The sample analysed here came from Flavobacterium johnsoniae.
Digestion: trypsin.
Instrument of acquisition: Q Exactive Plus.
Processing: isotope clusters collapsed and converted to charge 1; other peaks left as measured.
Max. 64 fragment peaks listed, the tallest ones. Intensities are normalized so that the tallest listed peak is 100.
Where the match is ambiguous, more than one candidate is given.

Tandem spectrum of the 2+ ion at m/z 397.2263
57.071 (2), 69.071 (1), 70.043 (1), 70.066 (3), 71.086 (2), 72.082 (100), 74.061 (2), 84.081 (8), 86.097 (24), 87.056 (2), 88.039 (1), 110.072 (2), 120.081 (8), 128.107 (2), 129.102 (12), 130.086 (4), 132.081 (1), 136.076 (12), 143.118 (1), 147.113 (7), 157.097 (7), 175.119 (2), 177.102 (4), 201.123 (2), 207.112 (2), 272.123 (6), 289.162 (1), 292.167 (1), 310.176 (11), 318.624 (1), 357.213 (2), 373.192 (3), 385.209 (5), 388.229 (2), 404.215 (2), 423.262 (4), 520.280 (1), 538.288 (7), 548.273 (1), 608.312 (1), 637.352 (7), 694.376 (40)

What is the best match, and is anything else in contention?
{"VGVDIYK": 0.90, "VGVDLYK": 0.10}
The I/L forms fit the peaks equally well.

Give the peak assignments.
y1: 147.113
y2: 310.176
y3: 423.262
y4: 538.288
y5: 637.352
y6: 694.376
b2: 157.097
y1-NH3: 130.086
y2-H2O: 292.167
y4-H2O: 520.280
a2: 129.102
internal-GVD: 272.123
internal-GVDI: 385.209
imm(V): 72.082
imm(K-NH3): 84.081
imm(L/I): 86.097
imm(D): 88.039
imm(Y): 136.076

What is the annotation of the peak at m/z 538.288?
Peak at m/z 538.288, assigned y4: the last 4 residues (DIYK), charge 1+.